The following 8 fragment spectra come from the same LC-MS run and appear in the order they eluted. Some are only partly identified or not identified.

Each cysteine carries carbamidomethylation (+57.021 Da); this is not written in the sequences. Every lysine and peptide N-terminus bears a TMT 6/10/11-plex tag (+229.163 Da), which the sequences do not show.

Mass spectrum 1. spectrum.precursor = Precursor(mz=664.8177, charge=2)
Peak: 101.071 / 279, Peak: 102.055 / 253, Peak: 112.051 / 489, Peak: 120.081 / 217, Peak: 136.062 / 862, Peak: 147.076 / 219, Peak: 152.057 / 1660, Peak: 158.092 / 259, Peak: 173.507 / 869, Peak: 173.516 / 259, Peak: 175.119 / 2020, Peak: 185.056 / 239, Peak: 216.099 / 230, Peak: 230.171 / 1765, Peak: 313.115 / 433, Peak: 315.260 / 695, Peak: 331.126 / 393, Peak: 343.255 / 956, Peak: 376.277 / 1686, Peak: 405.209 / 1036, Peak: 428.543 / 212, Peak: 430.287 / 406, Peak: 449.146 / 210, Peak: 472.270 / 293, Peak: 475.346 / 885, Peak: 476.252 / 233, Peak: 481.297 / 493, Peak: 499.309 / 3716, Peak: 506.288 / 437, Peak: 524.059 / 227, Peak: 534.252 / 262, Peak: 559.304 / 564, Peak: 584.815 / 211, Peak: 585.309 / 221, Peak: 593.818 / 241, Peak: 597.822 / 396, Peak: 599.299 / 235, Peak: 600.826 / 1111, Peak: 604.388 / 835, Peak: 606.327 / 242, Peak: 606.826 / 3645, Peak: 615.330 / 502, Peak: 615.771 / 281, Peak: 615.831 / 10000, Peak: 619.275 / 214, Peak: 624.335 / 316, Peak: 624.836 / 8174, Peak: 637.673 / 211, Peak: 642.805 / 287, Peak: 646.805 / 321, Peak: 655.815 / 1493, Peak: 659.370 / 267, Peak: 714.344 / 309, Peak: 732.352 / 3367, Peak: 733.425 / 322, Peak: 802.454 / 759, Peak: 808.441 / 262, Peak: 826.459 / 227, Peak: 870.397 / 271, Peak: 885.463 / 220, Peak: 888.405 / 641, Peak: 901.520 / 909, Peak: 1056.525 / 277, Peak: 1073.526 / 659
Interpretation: ISS[Phospho]PTETER - 99%
Precursor neutral mass: 1327.621 Da | Residues the ladder does not order: P4-T5, T7-E8
Peak annotations: 175.119 y1 +R; 405.209 y3 +TE; 534.252 y4 +E; 732.352 y6 +PT; 343.255 b1 +I; 430.287 b2 +S; 158.092 y1-NH3; 714.344 y6-H2O; 888.405 y8-H3PO4; 499.309 b3-H3PO4; 826.459 b6-H3PO4; 315.260 a1; 615.831 prec-H3PO4++; 655.815 prec-H2O++; 102.055 immonium E; 230.171 tag ion

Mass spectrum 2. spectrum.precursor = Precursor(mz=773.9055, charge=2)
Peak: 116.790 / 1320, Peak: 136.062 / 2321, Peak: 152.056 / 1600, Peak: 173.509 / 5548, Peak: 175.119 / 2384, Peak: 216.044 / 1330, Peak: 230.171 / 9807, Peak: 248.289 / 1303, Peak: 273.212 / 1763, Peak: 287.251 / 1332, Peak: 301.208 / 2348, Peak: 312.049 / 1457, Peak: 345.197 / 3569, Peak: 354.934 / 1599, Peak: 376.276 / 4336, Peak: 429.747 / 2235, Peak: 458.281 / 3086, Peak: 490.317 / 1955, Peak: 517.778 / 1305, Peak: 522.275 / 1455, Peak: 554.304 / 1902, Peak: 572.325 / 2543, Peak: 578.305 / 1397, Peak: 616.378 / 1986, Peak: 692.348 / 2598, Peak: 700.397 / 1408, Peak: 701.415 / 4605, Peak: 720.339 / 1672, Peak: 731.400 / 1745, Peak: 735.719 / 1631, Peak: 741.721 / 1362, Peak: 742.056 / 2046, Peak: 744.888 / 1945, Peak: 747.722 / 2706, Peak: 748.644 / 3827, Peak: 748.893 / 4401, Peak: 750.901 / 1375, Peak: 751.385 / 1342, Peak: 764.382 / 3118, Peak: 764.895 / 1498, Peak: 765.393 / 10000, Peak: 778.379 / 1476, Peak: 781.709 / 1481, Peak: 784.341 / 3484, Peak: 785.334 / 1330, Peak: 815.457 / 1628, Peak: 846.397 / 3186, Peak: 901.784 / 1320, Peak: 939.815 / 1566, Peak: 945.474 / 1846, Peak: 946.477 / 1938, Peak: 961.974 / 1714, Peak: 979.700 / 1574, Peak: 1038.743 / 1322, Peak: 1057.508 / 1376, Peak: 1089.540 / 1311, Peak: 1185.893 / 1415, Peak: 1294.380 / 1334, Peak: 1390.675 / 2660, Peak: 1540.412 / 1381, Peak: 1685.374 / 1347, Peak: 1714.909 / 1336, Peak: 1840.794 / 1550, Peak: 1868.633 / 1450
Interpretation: DLNCNPNNK - 99%
Precursor neutral mass: 1545.796 Da | Residues the ladder does not order: P6-N7
Peak annotations: 376.276 y1 +K; 490.317 y2 +N; 701.415 y4 +PN; 815.457 y5 +N; 1089.540 y7 +NC; 345.197 b1 +D; 458.281 b2 +L; 572.325 b3 +N; 846.397 b5 +CN; 764.895 prec-H2O++; 765.393 prec-NH3++; 230.171 tag ion

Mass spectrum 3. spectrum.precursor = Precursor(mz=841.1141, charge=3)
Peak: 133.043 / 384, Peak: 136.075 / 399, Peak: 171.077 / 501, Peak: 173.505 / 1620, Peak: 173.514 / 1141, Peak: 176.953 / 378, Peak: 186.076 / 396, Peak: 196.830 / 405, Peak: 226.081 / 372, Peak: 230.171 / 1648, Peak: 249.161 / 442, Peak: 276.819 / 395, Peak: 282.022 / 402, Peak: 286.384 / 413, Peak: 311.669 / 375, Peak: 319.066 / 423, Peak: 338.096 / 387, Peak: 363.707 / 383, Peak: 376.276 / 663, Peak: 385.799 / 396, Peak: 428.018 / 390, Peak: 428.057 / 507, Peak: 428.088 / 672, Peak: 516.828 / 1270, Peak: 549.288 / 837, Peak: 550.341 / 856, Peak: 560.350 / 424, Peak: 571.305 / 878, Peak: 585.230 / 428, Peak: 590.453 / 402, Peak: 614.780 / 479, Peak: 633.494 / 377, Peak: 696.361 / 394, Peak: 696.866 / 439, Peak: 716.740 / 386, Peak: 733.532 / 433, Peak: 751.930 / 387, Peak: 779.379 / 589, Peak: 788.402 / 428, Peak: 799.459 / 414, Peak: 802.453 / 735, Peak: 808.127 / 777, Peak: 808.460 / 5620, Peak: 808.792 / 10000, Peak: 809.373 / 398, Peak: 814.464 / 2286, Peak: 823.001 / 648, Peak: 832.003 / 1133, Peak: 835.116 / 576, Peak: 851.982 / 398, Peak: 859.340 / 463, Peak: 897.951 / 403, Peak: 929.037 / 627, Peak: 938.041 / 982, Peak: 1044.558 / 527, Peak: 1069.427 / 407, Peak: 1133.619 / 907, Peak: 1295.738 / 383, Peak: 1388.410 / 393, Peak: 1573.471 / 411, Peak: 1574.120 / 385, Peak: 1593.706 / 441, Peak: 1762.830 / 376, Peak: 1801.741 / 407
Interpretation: SYS[Phospho]PDGKESPSDKK - 70%; SYSPDGKES[Phospho]PSDKK - 15%; S[Phospho]YSPDGKESPSDKK - 10%
Too few site-determining ions to place the modification firmly.
Precursor neutral mass: 2520.320 Da
Peak annotations (top candidate): 376.276 y1 +K; 733.532 y2 +K; 516.828 y5++ +PSD; 560.350 y6++ +S; 832.003 y9++ +GKE; 938.041 y11++ +PD; 859.340 b5; 823.001 y9-H2O++; 929.037 y11-H2O++; 549.288 b3-H3PO4; 696.361 b9-H3PO4++; 788.402 b11-H3PO4++; 808.460 prec-H3PO4+++; 835.116 prec-H2O+++; 136.075 immonium Y; 230.171 tag ion; 696.866 b9-H3PO4++ isotope; 808.792 prec-H3PO4+++ isotope

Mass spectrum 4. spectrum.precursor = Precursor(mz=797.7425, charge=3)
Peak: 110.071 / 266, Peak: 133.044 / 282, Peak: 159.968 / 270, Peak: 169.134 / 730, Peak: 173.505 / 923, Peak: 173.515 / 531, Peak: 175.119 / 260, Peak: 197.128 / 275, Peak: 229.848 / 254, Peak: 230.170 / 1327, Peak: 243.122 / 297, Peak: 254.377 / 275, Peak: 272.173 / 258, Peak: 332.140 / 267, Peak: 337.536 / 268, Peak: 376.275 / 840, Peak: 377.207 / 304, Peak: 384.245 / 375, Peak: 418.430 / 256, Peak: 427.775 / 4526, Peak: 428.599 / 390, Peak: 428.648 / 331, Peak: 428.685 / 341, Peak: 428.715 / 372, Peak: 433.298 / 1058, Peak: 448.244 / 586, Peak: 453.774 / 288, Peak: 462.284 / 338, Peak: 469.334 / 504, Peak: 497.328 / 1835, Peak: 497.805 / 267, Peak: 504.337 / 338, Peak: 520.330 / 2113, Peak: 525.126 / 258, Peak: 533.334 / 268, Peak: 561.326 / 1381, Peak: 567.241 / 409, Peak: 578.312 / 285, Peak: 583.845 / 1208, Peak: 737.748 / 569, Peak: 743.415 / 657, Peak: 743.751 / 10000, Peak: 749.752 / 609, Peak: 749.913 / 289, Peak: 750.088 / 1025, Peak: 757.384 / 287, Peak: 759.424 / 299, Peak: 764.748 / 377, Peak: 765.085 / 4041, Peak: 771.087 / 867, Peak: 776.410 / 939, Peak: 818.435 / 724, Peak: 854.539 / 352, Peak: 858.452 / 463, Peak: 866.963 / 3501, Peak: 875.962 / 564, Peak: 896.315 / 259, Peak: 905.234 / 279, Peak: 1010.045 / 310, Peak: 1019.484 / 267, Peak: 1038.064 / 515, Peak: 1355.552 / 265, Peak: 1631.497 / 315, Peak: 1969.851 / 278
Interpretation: M[Oxidation]ALPPQEDATAS[Phospho]PPRQK - 99%
Precursor neutral mass: 2390.206 Da | Residues the ladder does not order: P4-S12, P13-R15
Peak annotations: 376.275 y1 +K; 504.337 y2 +Q; 854.539 y5 +PPR; 427.775 y5++; 377.207 b1 +M[Oxidation]; 448.244 b2 +A; 561.326 b3 +L; 462.284 y6-H3PO4++; 497.805 y7-H3PO4++; 583.845 y9-H3PO4++; 818.435 y13-H3PO4++; 866.963 y14-H3PO4++; 384.245 b2-CH4SO; 497.328 b3-CH4SO; 533.334 a3; 765.085 prec-H3PO4+++; 776.410 prec-CH4SO+++; 567.241 internal-PPQED; 230.170 tag ion

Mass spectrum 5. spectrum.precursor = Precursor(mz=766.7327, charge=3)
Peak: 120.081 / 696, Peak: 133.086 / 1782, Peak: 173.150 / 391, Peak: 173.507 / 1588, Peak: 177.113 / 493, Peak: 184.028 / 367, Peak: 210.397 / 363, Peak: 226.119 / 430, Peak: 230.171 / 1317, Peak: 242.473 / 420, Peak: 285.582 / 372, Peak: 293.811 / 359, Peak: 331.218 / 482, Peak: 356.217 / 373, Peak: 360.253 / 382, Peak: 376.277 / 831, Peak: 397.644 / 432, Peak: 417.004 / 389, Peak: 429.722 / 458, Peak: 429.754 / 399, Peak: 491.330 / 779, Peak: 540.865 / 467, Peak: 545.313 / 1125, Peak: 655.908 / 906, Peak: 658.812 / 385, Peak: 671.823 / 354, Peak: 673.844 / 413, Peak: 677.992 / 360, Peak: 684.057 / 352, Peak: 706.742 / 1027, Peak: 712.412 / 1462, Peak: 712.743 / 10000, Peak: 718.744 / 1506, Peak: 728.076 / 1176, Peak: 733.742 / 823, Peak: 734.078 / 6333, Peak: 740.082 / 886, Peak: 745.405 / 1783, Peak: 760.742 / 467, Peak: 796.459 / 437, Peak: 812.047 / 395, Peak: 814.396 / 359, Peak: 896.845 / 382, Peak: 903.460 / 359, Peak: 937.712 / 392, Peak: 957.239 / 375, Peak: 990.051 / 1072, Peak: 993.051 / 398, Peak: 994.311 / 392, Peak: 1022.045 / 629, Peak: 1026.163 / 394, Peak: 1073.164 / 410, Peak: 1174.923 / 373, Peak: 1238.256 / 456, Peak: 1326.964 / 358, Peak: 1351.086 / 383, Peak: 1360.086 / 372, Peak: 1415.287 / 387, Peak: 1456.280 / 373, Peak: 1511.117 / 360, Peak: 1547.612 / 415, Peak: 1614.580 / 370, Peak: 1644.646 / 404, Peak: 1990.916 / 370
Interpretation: TVDM[Oxidation]ES[Phospho]TEVFTKK - 95%
Precursor neutral mass: 2297.176 Da | Residues the ladder does not order: V2-D3, M4-S6, T7-E8, F10-K12
Peak annotations: 376.277 y1 +K; 491.330 y4++ +FTK; 540.865 y5++ +V; 655.908 y7++ +TE; 331.218 b1 +T; 545.313 b3 +VD; 734.078 prec-H3PO4+++; 745.405 prec-CH4SO+++; 760.742 prec-H2O+++; 120.081 immonium F; 230.171 tag ion

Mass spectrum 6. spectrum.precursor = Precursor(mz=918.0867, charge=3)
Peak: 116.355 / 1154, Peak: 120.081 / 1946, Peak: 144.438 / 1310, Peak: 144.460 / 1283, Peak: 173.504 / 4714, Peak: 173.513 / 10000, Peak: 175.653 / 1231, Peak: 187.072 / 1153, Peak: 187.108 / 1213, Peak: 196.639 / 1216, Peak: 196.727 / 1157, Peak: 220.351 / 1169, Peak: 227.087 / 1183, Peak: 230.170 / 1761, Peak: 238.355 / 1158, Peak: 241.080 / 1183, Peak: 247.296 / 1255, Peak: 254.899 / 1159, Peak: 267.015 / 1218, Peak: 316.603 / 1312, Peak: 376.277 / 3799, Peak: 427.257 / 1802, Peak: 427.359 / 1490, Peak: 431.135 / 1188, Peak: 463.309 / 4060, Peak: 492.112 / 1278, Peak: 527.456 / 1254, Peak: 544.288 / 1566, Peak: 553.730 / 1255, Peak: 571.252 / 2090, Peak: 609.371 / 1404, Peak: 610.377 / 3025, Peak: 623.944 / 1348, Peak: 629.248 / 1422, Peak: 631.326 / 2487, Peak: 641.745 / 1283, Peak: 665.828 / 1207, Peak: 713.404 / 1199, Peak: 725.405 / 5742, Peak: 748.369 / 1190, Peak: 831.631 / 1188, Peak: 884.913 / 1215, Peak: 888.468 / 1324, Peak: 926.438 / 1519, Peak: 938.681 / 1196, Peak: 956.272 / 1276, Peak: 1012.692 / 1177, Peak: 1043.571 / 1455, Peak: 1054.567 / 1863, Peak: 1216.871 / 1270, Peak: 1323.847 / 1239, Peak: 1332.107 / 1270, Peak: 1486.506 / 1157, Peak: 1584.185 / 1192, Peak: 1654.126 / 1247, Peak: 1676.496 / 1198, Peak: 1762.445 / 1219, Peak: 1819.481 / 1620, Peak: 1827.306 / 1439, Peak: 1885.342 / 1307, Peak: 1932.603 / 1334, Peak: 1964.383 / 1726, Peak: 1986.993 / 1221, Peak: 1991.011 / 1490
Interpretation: GQESSS[Phospho]DQEQVDVESIDFSK - 45%; GQESS[Phospho]SDQEQVDVESIDFSK - 45%
Too few site-determining ions to place the modification firmly.
Precursor neutral mass: 2751.238 Da
Peak annotations (top candidate): 376.277 y1 +K; 463.309 y2 +S; 610.377 y3 +F; 725.405 y4 +D; 1054.567 y7 +ESI; 544.288 b3 +GQE; 631.326 b4 +S; 120.081 immonium F; 230.170 tag ion

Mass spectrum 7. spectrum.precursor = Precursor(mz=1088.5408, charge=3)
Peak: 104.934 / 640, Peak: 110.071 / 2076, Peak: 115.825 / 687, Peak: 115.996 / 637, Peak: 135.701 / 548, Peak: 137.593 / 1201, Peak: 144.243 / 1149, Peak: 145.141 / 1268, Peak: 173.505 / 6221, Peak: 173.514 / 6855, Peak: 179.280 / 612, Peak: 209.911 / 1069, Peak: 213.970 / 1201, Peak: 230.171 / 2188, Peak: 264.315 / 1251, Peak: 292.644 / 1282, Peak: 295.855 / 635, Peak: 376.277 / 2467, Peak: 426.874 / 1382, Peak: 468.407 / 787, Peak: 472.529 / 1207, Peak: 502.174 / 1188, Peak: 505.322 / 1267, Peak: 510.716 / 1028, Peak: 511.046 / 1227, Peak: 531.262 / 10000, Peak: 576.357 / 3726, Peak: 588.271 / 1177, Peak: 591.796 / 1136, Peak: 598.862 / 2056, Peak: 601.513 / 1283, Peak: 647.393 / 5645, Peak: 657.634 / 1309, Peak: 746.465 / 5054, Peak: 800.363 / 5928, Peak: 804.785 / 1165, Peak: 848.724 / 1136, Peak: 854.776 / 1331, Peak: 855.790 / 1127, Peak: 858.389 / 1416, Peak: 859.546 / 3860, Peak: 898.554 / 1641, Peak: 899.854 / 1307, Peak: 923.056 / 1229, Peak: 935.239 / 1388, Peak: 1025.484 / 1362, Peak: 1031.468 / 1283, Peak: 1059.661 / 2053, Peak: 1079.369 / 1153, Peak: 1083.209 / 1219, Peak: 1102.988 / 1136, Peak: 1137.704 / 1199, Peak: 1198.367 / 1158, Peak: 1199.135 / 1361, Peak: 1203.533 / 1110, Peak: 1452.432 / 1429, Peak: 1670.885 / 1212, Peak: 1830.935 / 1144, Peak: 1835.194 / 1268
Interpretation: EGDGPDGPADDGAGAQADLEHSLLVAAEK - 90%
Precursor neutral mass: 3262.601 Da | Residues the ladder does not order: E1-D3, G4-D6, G7-A9, D10-E20, S22-L23
Peak annotations: 376.277 y1 +K; 505.322 y2 +E; 576.357 y3 +A; 647.393 y4 +A; 746.465 y5 +V; 859.546 y6 +L; 1059.661 y8 +SL; 598.862 y9++ +H; 531.262 b3 +EGD; 800.363 b6 +GPD; 1025.484 b9 +GPA; 1102.988 b21++; 110.071 immonium H; 230.171 tag ion

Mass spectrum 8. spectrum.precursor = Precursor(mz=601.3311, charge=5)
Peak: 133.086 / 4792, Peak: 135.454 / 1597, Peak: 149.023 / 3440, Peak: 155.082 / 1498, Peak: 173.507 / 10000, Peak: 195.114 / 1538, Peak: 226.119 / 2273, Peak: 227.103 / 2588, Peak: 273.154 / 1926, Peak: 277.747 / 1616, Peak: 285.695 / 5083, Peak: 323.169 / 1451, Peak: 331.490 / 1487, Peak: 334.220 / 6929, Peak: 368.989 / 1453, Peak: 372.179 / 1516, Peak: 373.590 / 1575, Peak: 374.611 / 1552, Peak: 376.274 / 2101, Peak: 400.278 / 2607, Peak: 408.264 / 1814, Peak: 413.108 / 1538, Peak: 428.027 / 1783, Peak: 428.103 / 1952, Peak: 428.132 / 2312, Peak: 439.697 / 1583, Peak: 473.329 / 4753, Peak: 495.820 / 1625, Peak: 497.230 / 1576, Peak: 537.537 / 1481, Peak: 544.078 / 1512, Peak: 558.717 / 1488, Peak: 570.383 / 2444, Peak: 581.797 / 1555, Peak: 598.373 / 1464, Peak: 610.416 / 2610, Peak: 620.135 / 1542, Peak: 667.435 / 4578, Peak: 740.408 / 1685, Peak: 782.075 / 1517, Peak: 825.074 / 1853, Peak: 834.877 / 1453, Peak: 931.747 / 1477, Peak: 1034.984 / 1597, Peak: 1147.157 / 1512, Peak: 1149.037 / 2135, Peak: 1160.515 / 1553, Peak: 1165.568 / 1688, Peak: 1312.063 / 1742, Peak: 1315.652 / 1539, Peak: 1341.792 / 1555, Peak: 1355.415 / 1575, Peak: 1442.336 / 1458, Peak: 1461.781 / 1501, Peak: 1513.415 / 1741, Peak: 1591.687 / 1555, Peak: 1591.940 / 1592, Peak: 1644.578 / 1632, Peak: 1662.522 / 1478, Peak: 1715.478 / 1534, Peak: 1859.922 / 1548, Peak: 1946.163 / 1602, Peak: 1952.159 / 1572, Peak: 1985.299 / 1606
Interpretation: GIPLATGDTS[Phospho]PEPELLPGAPLPPPK - 50%; GIPLAT[Phospho]GDTSPEPELLPGAPLPPPK - 30%; GIPLATGDT[Phospho]SPEPELLPGAPLPPPK - 10%
Too few site-determining ions to place the modification firmly.
Precursor neutral mass: 3001.619 Da
Peak annotations (top candidate): 376.274 y1 +K; 473.329 y2 +P; 570.383 y3 +P; 285.695 y3++; 667.435 y4 +P; 334.220 y4++; 400.278 b2 +GI; 610.416 b4 +PL; 226.119 internal-PGA; 323.169 internal-PGAP

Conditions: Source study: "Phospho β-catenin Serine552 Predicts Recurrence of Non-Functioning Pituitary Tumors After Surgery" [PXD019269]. The sample material stems from Homo sapiens. Phosphoproteomic comparison of non-functioning pituitary neuroendocrine tumours grouped as non-invasive/non-recurrent, invasive and recurrent, aiming to find phosphorylation markers of recurrence after surgery. Tumour lysates were pooled per subgroup, TMT 4-plex labelled, combined, fractionated into 12 fractions and each fraction run in duplicate. Conditions of this sample: material: pituitary tumour tissue; clinical group: non-functioning pituitary tumour; extract: TiO2 phosphopeptide enrichment; tmt channels: non-invasive/non-recurrent (126), invasive (127, 129), recurrent (130); fraction: bRPLC fraction 6. Peptides were produced with trypsin as the protease. Note that the data were acquired on LTQ Orbitrap with HCD fragmentation.